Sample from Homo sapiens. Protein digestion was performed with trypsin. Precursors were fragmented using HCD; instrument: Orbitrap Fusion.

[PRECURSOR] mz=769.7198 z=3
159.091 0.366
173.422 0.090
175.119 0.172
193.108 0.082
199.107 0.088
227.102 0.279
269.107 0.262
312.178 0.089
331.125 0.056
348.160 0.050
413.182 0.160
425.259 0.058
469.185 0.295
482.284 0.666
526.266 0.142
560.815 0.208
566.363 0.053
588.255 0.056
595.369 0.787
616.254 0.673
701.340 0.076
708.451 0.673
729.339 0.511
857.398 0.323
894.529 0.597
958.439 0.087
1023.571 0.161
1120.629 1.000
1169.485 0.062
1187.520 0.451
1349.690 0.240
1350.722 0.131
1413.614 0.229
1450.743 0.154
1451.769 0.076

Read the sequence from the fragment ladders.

Neutral precursor mass: 2306.138 Da, from m/z 769.7198 at charge 3+.

y series, reading in from the C-terminus, initial value water plus a proton (19.018):
y1 175.119: +156.101 = R
y2 312.178: +137.059 = H
y3 425.259: +113.081 = L/I
y4 482.284: +57.025 = G
y5 595.369: +113.085 = L/I
y6 708.451: +113.082 = L/I
y7 894.529: +186.078 = W
y8 1023.571: +129.042 = E
y9 1120.629: +97.058 = P
y 1349.690: +229.061 = a gap (could be D + N, in either order)
y 1450.743: +101.053 = T
Remaining mass between the last y ion and MH+: 856.40 = a gap of unknown composition

Reading from the N-terminal end, the b series starts at a proton (1.007):
b2 269.107: +268.100 = a gap (could be H + M, in either order)
b4 469.185: +200.078 = a gap (could be A + E, in either order)
b5 616.254: +147.069 = F
b6 729.339: +113.085 = L/I
b7 857.398: +128.059 = Q
b8 958.439: +101.041 = T
b 1187.520: +229.081 = a gap (could be D + N, in either order)
b 1413.614: +226.094 = a gap (could be E + P, in either order)

What the steps support is (268.100 Da)(200.078 Da)FLQT(229.081 Da)PEWLLGLHR; they leave the rest open. I and L are not distinguished.

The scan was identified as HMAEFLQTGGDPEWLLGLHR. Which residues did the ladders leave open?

- HM: calculated 268.099, observed 268.100
- AE: calculated 200.080, observed 200.078
- GGD: calculated 229.070, observed 229.081
Calculated mass 2306.127 Da; observed 2306.138 Da.

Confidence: 99%
Ion assignments:
175.12 y1
312.18 y2
425.26 y3
482.28 y4
595.37 y5
708.45 y6
894.53 y7
1023.57 y8
1120.63 y9
560.82 y9(2+)
1349.69 y12
1450.74 y13
269.11 b2
469.19 b4
616.25 b5
729.34 b6
857.40 b7
958.44 b8
1187.52 b11
1413.61 b13
701.34 a6
199.11 internal PE-CO
227.10 internal PE
331.13 internal TGGD
413.18 internal PEW
526.27 internal PEWL
159.09 W immonium